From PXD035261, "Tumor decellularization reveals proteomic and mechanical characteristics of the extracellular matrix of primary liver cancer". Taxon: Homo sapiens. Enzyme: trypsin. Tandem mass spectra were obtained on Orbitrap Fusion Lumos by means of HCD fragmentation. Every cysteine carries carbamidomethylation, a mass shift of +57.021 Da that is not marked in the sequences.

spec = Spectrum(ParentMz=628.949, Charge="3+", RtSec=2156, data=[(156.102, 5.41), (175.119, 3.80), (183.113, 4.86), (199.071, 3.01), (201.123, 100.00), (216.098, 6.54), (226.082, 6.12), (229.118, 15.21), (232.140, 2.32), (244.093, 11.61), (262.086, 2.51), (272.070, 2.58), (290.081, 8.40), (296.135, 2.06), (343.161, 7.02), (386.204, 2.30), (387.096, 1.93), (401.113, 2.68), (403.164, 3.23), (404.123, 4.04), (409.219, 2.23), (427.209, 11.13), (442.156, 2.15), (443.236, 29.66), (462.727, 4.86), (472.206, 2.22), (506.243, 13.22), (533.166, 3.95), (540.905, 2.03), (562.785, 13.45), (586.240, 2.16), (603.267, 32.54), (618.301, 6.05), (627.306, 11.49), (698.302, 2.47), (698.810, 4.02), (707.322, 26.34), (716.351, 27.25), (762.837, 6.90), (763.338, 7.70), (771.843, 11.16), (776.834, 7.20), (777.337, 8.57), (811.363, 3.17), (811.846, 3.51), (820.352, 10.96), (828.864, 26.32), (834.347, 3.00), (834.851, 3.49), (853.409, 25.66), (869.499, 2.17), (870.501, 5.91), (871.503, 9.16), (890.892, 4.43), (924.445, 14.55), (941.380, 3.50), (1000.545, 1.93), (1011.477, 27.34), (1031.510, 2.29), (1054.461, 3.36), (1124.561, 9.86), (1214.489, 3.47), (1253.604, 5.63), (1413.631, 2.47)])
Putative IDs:
* DINECELSAHLCPNGR (high, 99%)
Chemical formula: C75H121N25O28S2
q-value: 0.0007
Protein match: Fibrillin-1 (FBN1, P35555)
Residues: 1155-1170
Protein's organism: Homo sapiens
Observed mass: 1883.825 Da
Termini: one end was not made by the enzyme
Labelled peaks: 175.119 = y1 | 232.140 = y2 | 443.236 = y4 | 603.267 = y5 | 716.351 = y6 | 853.409 = y7 | 427.209 = y7^2 | 924.445 = y8 | 462.727 = y8^2 | 1011.477 = y9 | 506.243 = y9^2 | 1124.561 = y10 | 562.785 = y10^2 | 1253.604 = y11 | 627.306 = y11^2 | 1413.631 = y12 | 707.322 = y12^2 | 771.843 = y13^2 | 828.864 = y14^2 | 229.118 = b2 | 343.161 = b3 | 472.206 = b4 | 586.240 = y5-17 | 618.301 = y11-18^2 | 698.810 = y12-17^2 | 762.837 = y13-18^2 | 820.352 = y14-17^2 | 201.123 = a2 | 216.098 = int NE-28 | 226.082 = int NE-18 | 244.093 = int NE | 262.086 = int EC-28 | 272.070 = int EC-18 | 290.081 = int EC | 296.135 = int SAH | 403.164 = int CEL | 404.123 = int NEC | 409.219 = int LSAH | 533.166 = int NECE | 763.338 = y13-18^2+i